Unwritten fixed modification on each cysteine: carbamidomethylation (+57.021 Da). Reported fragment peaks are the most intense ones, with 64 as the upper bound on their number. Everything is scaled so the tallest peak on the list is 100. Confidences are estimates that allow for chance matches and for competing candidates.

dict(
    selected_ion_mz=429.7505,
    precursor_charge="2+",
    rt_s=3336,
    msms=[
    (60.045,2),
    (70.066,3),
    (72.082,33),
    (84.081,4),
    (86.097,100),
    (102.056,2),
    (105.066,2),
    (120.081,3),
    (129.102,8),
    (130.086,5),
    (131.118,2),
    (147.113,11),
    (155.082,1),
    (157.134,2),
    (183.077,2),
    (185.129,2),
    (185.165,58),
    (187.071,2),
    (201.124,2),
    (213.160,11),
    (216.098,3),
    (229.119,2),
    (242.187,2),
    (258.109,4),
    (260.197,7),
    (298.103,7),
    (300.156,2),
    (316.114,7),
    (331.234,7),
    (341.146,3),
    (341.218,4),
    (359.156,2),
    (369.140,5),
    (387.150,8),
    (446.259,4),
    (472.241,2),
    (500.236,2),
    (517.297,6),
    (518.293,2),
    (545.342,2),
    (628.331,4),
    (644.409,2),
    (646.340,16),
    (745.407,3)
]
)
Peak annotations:
72.082	V immonium
84.081	K-NH3 immonium
86.097	L/I immonium
102.056	E immonium
129.102	y1-H2O
130.086	y1-NH3
147.113	y1
157.134	int AL-CO
185.129	int AL
185.165	a2
187.071	int AD
201.124	int VE-CO
213.160	b2
229.119	int VE
242.187	y2-H2O
258.109	int ADA
260.197	y2
298.103	int EAD-H2O
300.156	int VEA
316.114	int EAD
331.234	y3
387.150	int EADA
446.259	y4
517.297	y5
628.331	y6-H2O
646.340	y6
745.407	y7
Assignment: LVEADALK
How sure: 0.99
PTMs: none | Precursor error: +0.7 ppm | Intensity explained: 88% | Backbone bonds with an ion: 7 of 7 | Precursor neutral mass: 857.486 Da | Stretches of unproven order: none

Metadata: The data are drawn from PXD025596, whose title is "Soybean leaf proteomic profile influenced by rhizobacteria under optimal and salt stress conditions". Organism of origin: Glycine max. Proteins were cut into peptides with trypsin. Measured on Q Exactive HF.